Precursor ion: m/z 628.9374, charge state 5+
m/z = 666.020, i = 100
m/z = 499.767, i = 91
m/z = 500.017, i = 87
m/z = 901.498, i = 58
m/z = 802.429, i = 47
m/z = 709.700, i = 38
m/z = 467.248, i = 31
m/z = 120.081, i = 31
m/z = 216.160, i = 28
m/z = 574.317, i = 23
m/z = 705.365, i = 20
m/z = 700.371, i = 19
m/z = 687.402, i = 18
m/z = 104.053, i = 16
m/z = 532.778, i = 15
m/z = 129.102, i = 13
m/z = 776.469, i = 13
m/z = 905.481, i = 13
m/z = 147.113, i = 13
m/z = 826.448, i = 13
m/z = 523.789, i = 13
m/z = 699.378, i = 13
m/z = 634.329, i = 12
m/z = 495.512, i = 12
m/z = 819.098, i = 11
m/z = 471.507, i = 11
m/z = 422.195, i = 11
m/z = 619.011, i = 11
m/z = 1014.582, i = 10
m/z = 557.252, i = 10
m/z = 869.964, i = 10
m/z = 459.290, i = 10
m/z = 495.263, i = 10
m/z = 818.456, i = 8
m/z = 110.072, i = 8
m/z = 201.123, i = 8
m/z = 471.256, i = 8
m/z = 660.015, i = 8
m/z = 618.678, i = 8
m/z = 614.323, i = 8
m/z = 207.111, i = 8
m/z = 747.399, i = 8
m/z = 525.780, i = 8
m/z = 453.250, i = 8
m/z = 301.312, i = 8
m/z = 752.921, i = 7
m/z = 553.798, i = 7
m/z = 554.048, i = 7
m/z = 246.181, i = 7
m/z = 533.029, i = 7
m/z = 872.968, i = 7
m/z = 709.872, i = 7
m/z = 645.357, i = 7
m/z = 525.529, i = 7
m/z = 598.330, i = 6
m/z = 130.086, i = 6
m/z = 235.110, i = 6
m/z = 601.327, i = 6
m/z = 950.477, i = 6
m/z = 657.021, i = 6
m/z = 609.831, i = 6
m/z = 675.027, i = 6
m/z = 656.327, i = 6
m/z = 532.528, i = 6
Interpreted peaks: 147.113 (y1), 246.181 (y2), 459.290 (y4), 574.317 (y5), 687.402 (y6), 802.429 (y7), 901.498 (y8), 1014.582 (y9), 598.330 (b6), 699.378 (b7), 467.248 (b9^2), 523.789 (b10^2), 609.831 (b12^2), 645.357 (b13^2), 709.872 (b14^2), 872.968 (b17^2), 666.020 (b19^3), 709.700 (b20^3), 747.399 (b21^3), 129.102 (y1-18), 130.086 (y1-17), 453.250 (b4-17), 104.053 (Imm-M), 110.072 (Imm-H)
Proposed peptides:
1. REIAGATPHITAAEGRLHNMIVDLDNVVK (99%)
Precursor mass error: -1.7 ppm | Explained intensity: 45% | Backbone bonds with an ion: 17 of 28 | From protein: MICOS complex subunit Mic60 (Immt, Q8CAQ8) | Species: Mus musculus

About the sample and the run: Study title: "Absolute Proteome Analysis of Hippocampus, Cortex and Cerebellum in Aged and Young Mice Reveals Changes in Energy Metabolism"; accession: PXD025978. Sample species: Mus musculus. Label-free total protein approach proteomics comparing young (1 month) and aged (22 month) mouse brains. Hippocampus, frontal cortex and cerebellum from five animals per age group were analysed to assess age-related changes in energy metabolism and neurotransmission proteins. Digestion enzyme: trypsin. Spectra were acquired by HCD fragmentation; the instrument was Q Exactive HF.